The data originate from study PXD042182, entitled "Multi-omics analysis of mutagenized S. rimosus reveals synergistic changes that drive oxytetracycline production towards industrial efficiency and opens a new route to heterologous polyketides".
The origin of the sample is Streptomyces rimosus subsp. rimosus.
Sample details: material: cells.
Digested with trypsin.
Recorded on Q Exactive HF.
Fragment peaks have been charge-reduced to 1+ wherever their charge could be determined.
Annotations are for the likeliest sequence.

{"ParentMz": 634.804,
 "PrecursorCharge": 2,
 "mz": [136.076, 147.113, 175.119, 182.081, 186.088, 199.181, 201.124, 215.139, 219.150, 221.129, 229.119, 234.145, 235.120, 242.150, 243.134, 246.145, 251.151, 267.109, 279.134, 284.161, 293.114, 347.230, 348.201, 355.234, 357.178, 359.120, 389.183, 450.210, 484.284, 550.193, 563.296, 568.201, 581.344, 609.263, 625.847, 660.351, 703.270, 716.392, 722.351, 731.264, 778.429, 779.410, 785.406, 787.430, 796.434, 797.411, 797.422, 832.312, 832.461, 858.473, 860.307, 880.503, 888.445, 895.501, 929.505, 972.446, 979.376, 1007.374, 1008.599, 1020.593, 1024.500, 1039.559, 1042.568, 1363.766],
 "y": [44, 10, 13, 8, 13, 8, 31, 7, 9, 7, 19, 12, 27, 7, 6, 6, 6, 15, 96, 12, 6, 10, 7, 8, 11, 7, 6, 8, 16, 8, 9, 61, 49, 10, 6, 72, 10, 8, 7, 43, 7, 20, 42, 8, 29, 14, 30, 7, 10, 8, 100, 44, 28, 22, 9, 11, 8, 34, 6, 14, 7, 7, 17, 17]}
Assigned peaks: 175.119: y1+ | 359.120: b4+ | 563.296: y5+ | 609.263: b6+ | 660.351: y6+ | 797.411: y7+
Candidate: DADGLHPMSLGR
Probability: 90%
PTMs: none
Molecular formula: C52H85N17O18S
Intensity explained: 10%
Bond coverage: 5 of 11
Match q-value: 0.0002
Organism: Streptomyces rimosus